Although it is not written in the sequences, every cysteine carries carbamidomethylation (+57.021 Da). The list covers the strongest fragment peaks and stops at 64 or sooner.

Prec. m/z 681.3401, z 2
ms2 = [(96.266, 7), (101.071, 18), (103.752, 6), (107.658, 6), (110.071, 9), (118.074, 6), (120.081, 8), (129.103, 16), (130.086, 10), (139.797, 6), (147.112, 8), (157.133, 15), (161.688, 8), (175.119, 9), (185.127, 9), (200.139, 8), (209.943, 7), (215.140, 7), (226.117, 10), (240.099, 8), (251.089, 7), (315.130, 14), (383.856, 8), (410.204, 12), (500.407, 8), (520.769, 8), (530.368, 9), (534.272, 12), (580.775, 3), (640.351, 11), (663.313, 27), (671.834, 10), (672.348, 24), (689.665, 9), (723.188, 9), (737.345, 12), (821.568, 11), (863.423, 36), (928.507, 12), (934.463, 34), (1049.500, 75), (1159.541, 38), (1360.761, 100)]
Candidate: LAQDASLEEMVR - 99%
Calculated mass: 1360.6657 Da
Precursor error: -0.0 ppm
Bonds covered: 7 of 11
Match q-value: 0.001
Residues the ladder does not order: L1-A2, S6-L7, E9-V11
Assignments:
1049.50 y9
1159.54 y10-H2O
863.42 y7
934.46 y8
663.31 y5
672.35 parent-H2O²⁺
101.07 imm Q
157.13 a2
315.13 int(AQD)
534.27 y4
410.20 b4-H2O
185.13 b2
175.12 y1
580.78 y10-NH3²⁺

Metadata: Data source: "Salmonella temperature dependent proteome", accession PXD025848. The sample under study is from Salmonella enterica subsp. enterica serovar Typhimurium str. 14028S. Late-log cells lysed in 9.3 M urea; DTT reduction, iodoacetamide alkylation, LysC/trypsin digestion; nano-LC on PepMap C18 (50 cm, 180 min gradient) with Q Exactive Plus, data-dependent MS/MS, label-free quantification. Digestion was done with trypsin.